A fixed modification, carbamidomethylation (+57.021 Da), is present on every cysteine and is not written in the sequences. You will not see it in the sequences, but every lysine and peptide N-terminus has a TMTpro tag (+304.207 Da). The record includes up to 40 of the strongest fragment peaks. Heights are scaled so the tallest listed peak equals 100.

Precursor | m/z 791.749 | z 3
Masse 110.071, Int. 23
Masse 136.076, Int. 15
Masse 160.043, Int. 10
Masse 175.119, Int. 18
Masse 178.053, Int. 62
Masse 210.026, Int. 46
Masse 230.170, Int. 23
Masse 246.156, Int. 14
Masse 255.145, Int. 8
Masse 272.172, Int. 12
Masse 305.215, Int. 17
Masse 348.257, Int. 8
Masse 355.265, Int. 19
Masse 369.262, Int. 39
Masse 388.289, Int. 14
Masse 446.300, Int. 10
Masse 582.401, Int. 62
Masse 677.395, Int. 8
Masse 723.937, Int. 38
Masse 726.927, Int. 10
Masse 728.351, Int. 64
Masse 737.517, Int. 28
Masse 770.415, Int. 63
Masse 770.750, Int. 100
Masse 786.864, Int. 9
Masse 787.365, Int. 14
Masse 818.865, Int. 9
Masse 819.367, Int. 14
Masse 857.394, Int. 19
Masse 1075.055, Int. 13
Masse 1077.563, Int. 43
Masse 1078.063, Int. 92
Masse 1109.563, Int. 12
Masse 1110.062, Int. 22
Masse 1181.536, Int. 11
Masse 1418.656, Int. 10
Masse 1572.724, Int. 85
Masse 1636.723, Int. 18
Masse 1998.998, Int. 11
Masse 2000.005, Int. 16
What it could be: {"KPGPGM[Oxidation]N[Ammonia-loss]GAVEPCAQPR": 0.25, "KPGP[Oxidation]GMN[Ammonia-loss]GAVEPCAQPR": 0.15}
Ion assignments under the best match:
m/z 175.119: y1+
m/z 255.145: y2-NH3+
m/z 272.172: y2+
m/z 305.215: tag ion
m/z 369.262: b1++
m/z 446.300: b3++
m/z 728.351: y6+
m/z 737.517: b1+
m/z 770.415: prec-CH4SO+++
m/z 770.750: prec-CH4SO+++ isotope
m/z 786.864: y16-CH4SO++
m/z 787.365: y16-CH4SO++ isotope
m/z 818.865: y16++
m/z 819.367: y16++ isotope
m/z 857.394: y7+
m/z 1181.536: y11+
m/z 1418.656: y14-CH4SO+
m/z 1572.724: y16-CH4SO+
m/z 1636.723: y16+

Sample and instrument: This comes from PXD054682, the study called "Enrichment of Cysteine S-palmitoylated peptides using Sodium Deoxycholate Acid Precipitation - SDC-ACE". Species in the dataset: Acyrthosiphon pisum and Mus musculus. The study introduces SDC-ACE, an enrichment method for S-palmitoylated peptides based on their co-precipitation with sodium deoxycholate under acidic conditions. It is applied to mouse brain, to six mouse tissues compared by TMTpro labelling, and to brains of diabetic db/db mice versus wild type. The sample: material: tissue membrane protein fraction (pooled TMT mix of six tissues); tmt channels: kidney, heart, brain, liver, brown adipose tissue, white adipose tissue (2 replicates each), tissue mixture; extract: SDC-ACE enriched de-palmitoylated peptides; method: TMTpro labelling, high pH RP fractionation, Orbitrap Exploris 480, HCD; fraction: high pH fraction 05. Enzymatic digestion was performed using trypsin. Fragmentation: HCD.